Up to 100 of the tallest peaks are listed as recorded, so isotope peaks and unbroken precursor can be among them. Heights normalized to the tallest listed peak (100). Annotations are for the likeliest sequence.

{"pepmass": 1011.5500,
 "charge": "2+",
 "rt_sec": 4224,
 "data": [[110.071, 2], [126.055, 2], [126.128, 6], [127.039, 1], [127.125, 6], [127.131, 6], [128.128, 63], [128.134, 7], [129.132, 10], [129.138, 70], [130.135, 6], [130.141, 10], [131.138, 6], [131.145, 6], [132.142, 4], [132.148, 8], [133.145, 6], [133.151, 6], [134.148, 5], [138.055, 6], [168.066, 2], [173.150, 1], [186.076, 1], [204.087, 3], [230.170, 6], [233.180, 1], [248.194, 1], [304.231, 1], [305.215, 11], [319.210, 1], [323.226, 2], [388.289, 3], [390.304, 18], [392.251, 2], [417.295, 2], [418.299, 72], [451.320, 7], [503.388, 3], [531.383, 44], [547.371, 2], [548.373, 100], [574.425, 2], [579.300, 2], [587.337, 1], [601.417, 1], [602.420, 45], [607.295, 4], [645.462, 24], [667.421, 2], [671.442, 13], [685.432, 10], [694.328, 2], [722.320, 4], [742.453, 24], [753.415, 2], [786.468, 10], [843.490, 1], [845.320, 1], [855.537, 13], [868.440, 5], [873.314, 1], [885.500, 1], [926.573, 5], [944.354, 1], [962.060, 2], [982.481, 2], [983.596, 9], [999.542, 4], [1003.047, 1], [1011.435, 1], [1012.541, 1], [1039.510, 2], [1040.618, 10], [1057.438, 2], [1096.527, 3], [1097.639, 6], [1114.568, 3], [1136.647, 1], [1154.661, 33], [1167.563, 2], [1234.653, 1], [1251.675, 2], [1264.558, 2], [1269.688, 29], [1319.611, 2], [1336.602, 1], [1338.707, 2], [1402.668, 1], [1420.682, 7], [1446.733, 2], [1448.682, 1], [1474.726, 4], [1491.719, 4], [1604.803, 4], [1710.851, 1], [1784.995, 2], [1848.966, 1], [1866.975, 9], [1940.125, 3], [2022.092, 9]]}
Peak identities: {"451.320": "y1", "548.373": "y2", "685.432": "y3", "742.453": "y4", "855.537": "y5", "926.573": "y6", "983.596": "y7", "1040.618": "y8", "1097.639": "y9", "1154.661": "y10", "1269.688": "y11", "1420.682": "y12", "1491.719": "y13", "1604.803": "y14", "418.299": "b1", "531.383": "b2", "602.420": "b3", "753.415": "b4", "868.440": "b5", "982.481": "b7", "1039.510": "b8", "1096.527": "b9", "1167.563": "b10", "1474.726": "b13", "667.421": "y3-H2O", "1251.675": "y11-H2O", "1402.668": "y12-H2O", "390.304": "a1", "503.388": "a2", "574.425": "a3", "1446.733": "a13", "2022.092": "precursor", "110.071": "immonium H", "305.215": "whole tag", "126.128": "tag reporter", "127.125": "tag reporter", "127.131": "tag reporter", "128.128": "tag reporter", "128.134": "tag reporter", "129.132": "tag reporter", "129.138": "tag reporter", "130.135": "tag reporter", "130.141": "tag reporter", "131.138": "tag reporter", "131.145": "tag reporter", "132.142": "tag reporter", "132.148": "tag reporter", "133.145": "tag reporter", "133.151": "tag reporter", "134.148": "tag reporter"}
ID: [TMTpro]-IIAC[Trioxidation]DGGGGALGHPK[TMTpro]
Confidence: 90%
Precursor error: -0.3 ppm
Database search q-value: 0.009
Neutral mass: 2021.085 Da
Order not shown by the fragments: none

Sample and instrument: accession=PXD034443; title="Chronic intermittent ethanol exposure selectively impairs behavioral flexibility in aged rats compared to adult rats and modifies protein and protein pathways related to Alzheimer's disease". The sample was obtained from Rattus norvegicus. The sample: material: hippocampus; time: young adult (8 weeks old at start); tmt mix: ethanol gavage and water gavage rats; fraction: 3. Digest: trypsin. Recorded on Q Exactive HF.